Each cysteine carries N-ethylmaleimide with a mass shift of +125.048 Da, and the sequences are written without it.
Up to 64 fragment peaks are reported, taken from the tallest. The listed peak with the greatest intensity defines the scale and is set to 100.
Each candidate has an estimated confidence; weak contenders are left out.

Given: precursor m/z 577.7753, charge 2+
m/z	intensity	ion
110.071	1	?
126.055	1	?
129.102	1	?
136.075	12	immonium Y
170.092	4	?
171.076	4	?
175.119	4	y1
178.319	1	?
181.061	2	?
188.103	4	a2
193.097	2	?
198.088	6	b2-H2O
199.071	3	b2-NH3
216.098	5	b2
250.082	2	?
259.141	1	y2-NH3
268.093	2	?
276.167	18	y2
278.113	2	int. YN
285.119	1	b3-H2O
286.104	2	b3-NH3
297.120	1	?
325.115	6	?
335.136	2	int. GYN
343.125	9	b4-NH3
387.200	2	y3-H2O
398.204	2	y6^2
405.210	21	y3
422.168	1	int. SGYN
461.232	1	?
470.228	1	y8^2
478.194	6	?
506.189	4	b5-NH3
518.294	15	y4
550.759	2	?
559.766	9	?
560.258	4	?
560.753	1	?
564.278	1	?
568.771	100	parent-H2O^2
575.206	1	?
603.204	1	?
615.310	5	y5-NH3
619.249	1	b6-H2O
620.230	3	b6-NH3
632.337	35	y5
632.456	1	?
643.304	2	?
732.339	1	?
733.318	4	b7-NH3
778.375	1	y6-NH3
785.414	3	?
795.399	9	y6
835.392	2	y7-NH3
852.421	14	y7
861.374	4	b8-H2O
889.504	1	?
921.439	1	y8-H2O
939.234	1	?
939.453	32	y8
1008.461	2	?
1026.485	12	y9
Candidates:
#1 QSSGYNIETR - 0.99
PTMs: none; Chemical formula: C47H75N15O19; Precursor mass error: -0.3 ppm; Matched intensity: 84%; Measured neutral mass: 1153.536 Da

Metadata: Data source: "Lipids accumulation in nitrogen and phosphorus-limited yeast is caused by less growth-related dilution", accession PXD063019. Organisms in this study: Yarrowia lipolytica and Rhodotorula toruloides. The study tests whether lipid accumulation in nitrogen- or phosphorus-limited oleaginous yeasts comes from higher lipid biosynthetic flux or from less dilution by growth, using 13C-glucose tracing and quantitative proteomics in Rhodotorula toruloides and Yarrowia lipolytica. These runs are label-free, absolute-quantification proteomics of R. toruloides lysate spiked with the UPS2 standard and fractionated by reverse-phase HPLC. Sample details: strain: IFO0880; material: cells; method: label-free data-dependent acquisition, Orbitrap Fusion Lumos. Digest: trypsin. The spectra were recorded with HCD fragmentation.